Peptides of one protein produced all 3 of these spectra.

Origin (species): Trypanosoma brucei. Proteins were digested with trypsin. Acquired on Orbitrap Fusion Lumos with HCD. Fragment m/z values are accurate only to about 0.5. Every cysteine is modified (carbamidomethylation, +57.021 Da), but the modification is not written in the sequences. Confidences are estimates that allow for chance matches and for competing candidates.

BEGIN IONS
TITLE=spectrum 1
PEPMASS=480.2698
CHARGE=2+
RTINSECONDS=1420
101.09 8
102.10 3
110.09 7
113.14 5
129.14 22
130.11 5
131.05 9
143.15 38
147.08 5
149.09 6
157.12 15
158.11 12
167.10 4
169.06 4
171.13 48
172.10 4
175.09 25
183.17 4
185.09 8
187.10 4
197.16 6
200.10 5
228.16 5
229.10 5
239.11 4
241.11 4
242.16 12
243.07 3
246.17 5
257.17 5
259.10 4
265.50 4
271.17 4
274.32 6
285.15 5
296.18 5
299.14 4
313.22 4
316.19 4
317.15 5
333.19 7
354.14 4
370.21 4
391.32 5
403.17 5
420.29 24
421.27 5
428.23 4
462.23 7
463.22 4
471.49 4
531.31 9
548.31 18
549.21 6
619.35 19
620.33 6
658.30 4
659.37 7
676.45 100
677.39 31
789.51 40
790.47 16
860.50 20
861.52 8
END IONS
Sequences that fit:
  VALGAQSSAR	0.99
Peak annotations: [(676.45, "y7"), (171.13, "b2"), (789.51, "y8"), (143.15, "a2"), (677.39, "y7 M+1"), (175.09, "y1"), (420.29, "y4"), (860.50, "y9"), (619.35, "y6"), (548.31, "y5"), (790.47, "y8 M+1"), (157.12, "y1-H2O"), (531.31, "y5-NH3"), (861.52, "y9 M+1"), (659.37, "y7-NH3"), (333.19, "y3"), (549.21, "y5 M+1"), (620.33, "y6 M+1"), (421.27, "y4 M+1"), (246.17, "y2"), (228.16, "y2-H2O"), (313.22, "a4"), (658.30, "y7-H2O"), (316.19, "y3-NH3")]

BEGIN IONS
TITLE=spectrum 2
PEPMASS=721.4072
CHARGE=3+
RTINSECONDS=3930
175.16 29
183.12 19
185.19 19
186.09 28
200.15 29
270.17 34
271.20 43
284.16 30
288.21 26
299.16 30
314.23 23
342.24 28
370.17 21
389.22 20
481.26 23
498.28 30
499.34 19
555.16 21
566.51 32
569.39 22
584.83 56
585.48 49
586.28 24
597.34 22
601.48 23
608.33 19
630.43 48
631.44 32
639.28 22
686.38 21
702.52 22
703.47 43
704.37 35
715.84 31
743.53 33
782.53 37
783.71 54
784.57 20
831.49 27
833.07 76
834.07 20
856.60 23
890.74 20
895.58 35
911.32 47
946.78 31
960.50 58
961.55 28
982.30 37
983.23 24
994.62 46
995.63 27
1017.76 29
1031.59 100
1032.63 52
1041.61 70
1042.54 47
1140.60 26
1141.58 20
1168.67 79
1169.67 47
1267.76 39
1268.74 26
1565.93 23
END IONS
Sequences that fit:
  KAAAGVVGGAIVHAEEALETLR	0.99
Peak annotations: [(1031.59, "y9"), (1168.67, "y10"), (833.07, "y16²⁺"), (960.50, "y8"), (584.83, "y10²⁺"), (783.71, "y15²⁺"), (1032.63, "y9 M+1"), (1169.67, "y10 M+1"), (911.32, "y18²⁺"), (994.62, "b12 or b21²⁺"), (271.20, "b3"), (1267.76, "y11"), (982.30, "y20²⁺"), (782.53, "b10"), (895.58, "b11"), (270.17, "y2-H2O"), (631.44, "y5"), (566.51, "b13²⁺"), (946.78, "y19²⁺"), (715.84, "parent-H2O³⁺"), (299.16, "b7²⁺"), (498.28, "b6 or b12²⁺"), (1017.76, "y21²⁺"), (200.15, "b2"), (175.16, "y1"), (961.55, "y8 M+1"), (342.24, "b4"), (831.49, "y7"), (288.21, "y2"), (1268.74, "y11 M+1"), (1565.93, "y15"), (314.23, "a4"), (569.39, "a7"), (702.52, "y6"), (597.34, "b7"), (389.22, "y3"), (183.12, "b2-NH3")]

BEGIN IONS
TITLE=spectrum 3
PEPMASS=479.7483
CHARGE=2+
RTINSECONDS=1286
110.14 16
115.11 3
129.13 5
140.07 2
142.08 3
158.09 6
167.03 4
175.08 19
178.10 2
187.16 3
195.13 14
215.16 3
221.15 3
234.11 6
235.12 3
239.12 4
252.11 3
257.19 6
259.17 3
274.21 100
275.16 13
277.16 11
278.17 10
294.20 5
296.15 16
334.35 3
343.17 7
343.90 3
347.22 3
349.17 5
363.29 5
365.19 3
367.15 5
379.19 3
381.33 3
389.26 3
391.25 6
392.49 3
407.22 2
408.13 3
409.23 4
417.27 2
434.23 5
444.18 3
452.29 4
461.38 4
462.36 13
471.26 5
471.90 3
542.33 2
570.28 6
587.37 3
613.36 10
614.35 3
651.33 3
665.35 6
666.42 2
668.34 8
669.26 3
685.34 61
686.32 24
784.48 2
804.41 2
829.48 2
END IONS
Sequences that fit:
  HRFEDVR	0.99
Peak annotations: [(274.21, "y2"), (685.34, "b5"), (686.32, "b5 M+1"), (175.08, "y1"), (277.16, "b2-NH3"), (668.34, "b5-NH3"), (158.09, "y1-NH3"), (665.35, "y5"), (570.28, "b4"), (257.19, "y2-NH3"), (294.20, "b2"), (669.26, "b5-NH3 M+1"), (389.26, "y3"), (666.42, "y5 M+1"), (784.48, "b6"), (542.33, "a4"), (804.41, "y6-NH3")]

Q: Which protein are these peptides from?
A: Uncharacterized protein (Tb09.211.0950, Q38E61).

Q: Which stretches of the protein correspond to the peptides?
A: HRFEDVR (182-188), VALGAQSSAR (495-504), KAAAGVVGGAIVHAEEALETLR (893-914).

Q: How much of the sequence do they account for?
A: That is 39 of 966 residues, so 4%.